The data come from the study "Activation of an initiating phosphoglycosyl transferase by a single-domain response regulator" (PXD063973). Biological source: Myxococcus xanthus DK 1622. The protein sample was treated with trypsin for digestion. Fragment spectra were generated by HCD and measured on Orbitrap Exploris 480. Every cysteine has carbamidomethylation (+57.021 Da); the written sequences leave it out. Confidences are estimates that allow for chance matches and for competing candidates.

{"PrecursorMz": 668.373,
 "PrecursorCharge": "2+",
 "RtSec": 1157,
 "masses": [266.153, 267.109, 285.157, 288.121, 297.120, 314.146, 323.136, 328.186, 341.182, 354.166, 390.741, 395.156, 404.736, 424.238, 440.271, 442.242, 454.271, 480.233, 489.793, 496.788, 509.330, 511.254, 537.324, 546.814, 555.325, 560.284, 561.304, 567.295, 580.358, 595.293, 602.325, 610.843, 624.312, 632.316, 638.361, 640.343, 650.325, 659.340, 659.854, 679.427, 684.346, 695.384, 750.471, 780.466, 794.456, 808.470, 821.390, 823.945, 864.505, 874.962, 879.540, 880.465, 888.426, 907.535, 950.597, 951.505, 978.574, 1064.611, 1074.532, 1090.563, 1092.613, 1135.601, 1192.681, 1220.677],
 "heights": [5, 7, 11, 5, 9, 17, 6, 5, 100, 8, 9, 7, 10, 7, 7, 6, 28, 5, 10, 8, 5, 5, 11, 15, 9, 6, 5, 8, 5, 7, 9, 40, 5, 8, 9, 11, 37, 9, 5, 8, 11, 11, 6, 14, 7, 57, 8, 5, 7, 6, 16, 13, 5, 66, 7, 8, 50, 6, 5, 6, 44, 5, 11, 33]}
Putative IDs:
1) IDGRPVGIVANQP (0.99)
Molecular formula: C58H98N18O18
Theoretical neutral mass: 1334.7306 Da
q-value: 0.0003
From protein: Carboxyl transferase domain protein (MXAN_3759, Q1D5Y2)
Cleavage: one end was not made by the enzyme
Marked peaks:
b(4) 442.242
b(6) 638.361
b(7) 695.384
b(8) 808.470
b(8)^2 404.736
b(9) 907.535
b(9)^2 454.271
b(10) 978.574
b(10)^2 489.793
b(11) 1092.613
b(11)^2 546.814
b(12) 1220.677
b(12)^2 610.843
y(5)-NH3 511.254
b(12)-NH3^2 602.325
a(9) 879.540
a(12) 1192.681
precursor-NH3^2 659.854
VAN internal 285.157
ANQ internal 314.146